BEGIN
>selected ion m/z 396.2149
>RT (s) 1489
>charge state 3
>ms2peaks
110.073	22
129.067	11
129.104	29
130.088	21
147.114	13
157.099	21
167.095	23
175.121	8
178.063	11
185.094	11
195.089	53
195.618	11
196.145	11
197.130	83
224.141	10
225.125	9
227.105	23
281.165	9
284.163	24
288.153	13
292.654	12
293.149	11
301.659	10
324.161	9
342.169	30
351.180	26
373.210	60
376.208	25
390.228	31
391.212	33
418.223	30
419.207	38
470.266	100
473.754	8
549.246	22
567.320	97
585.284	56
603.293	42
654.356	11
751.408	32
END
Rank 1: QIGHPSPPPEK
Conf.: secure, 99%
PTMs: none; Share of listed intensity explained: 66%; Protein's organism: Homo sapiens
Assignments:
  147.114 y1+
  373.210 y3+
  470.266 y4+
  567.320 y5+
  284.163 y5++
  654.356 y6+
  751.408 y7+
  376.208 y7++
  129.104 y1-H2O+
  130.088 y1-NH3+
  224.141 b2-H2O+
  225.125 b2-NH3+
  281.165 b3-H2O+
  418.223 b4-H2O+
  419.207 b4-NH3+
  603.293 b6-NH3+
  301.659 b6-H2O++
  157.099 internal PS-CO
  167.095 internal GH-CO
  185.094 internal PS
  195.089 internal GH
  227.105 internal PE
  324.161 internal PPE
  110.073 H immonium

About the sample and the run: The analysed material came from Homo sapiens. Peptides were produced with trypsin as the protease. The fragments were produced by HCD.